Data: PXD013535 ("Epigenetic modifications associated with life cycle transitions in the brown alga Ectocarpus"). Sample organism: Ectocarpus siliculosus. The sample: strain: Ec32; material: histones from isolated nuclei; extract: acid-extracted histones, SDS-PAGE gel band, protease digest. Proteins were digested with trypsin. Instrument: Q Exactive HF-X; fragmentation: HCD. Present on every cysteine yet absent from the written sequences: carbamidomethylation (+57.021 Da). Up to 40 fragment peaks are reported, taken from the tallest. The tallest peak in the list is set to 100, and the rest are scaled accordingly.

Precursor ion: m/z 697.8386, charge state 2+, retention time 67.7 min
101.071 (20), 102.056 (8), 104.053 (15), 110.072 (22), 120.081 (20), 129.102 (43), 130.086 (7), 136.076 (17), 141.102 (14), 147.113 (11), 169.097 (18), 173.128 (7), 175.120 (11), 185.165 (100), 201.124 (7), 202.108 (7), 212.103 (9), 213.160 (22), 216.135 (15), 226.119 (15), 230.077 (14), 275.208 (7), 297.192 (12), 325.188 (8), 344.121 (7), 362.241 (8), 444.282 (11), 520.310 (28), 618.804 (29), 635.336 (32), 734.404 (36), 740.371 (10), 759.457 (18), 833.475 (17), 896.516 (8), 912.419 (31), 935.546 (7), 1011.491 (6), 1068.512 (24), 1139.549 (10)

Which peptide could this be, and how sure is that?
1. GTPAGVGDFAEAFR	99%

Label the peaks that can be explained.
y8 = 912.419 | y12++ = 618.804 | y10 = 1068.512 | Imm-F = 120.081 | PAG internal = 226.119 | y1 = 175.120 | y11 = 1139.549 | y6 = 740.371 | Imm-E = 102.056 | PAGV internal = 325.188 | y9 = 1011.491
Another precursor seems to contribute: VINDNFGIKEALMTTVHAM[Oxidation]TATQM[Oxidation]VVDGTSKK [z=5] - y1 = 147.113 | b2 = 213.160 | y2 = 275.208 | y3 = 362.241 | y5 = 520.310 | y6 = 635.336 | y7 = 734.404 | y8 = 833.475